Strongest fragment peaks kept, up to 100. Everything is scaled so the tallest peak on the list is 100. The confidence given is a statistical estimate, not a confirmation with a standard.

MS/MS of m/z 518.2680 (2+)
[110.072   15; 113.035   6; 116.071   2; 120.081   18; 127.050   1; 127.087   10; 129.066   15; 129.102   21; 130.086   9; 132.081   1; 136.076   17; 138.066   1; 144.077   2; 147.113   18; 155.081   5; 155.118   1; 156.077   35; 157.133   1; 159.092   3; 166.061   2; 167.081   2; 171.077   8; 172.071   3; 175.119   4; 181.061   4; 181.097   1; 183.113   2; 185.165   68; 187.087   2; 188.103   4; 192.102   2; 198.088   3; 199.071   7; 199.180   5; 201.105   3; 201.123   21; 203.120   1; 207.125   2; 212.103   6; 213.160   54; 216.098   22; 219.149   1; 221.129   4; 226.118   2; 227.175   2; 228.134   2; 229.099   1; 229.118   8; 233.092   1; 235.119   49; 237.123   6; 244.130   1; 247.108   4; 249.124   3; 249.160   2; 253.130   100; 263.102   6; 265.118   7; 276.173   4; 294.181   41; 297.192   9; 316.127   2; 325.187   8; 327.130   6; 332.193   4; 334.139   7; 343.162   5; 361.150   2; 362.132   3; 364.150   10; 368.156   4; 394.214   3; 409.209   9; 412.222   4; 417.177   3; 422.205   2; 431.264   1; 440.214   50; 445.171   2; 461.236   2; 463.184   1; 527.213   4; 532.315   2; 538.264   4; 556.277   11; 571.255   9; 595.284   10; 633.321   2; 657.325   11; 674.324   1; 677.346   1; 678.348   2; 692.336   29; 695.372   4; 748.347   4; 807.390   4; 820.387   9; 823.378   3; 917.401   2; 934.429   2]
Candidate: LVMPGGIDPH [0.99]
Theoretical neutral mass: 1034.5219 Da
Explained intensity: 49%
Measured neutral mass: 1034.521 Da
Specificity: one end was not made by the enzyme
Fragment assignments: 156.08 = y1, 253.13 = y2, 368.16 = y3, 538.26 = y5, 595.28 = y6, 692.34 = y7, 823.38 = y8, 213.16 = b2, 138.07 = y1-H2O, 235.12 = y2-H2O, 674.32 = y7-H2O, 185.17 = a2, 212.10 = internal-PGG, 228.13 = internal-GGI, 325.19 = internal-PGGI, 343.16 = internal-GGID, 440.21 = internal-PGGID, 110.07 = Imm-H

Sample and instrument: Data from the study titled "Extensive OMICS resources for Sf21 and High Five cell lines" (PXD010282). The study covers Spodoptera frugiperda and Trichoplusia ni. The enzyme used for digestion was trypsin. Charge deconvolution was applied to those fragments whose charge was readable.